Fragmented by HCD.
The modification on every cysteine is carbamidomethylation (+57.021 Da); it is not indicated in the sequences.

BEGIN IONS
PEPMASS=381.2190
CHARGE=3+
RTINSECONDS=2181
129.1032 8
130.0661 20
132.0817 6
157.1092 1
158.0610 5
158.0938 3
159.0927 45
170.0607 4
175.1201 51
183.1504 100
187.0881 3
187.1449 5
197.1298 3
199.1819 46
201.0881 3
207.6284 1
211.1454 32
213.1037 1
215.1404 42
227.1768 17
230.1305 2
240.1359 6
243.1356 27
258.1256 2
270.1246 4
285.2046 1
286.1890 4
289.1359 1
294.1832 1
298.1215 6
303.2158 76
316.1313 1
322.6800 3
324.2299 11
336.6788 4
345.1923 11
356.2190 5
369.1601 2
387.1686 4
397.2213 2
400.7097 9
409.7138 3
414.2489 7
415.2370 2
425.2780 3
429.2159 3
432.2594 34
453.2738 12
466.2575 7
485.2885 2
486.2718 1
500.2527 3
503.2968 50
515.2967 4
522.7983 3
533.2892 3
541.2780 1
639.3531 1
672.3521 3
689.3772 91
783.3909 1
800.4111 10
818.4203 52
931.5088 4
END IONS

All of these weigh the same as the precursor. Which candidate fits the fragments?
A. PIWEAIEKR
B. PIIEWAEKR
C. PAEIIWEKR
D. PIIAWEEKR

Candidate B: PIIEWAEKR. Matched b and y fragment ions: 8 for A, 15 for B, 4 for C and 10 for D.

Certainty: very high, 99%
Fragment assignments:
y1	175.1201
y2	303.2158
y3	432.2594
y4	503.2968
y5	689.3772
y5²⁺	345.1923
y6	818.4203
y6²⁺	409.7138
y7	931.5088
y7²⁺	466.2575
y8²⁺	522.7983
b2	211.1454
b3	324.2299
b4	453.2738
b5	639.3531
y1-H2O	157.1092
y1-NH3	158.0938
y2-H2O	285.2046
y2-NH3	286.1890
y3-H2O	414.2489
y3-NH3	415.2370
y3-H2O²⁺	207.6284
y4-H2O	485.2885
y4-NH3	486.2718
y5-NH3	672.3521
y5-NH3²⁺	336.6788
y6-H2O	800.4111
y6-H2O²⁺	400.7097
a2	183.1504
a4	425.2780
int II-CO	199.1819
int AE	201.0881
int IE-CO	215.1404
int II	227.1768
int WA-CO	230.1305
int IE	243.1356
int WA	258.1256
int EW-H2O	298.1215
int EW	316.1313
int IIE	356.2190
int EWA-H2O	369.1601
int EWA	387.1686
int IEW	429.2159
int IEWA	500.2527
immonium W	159.0927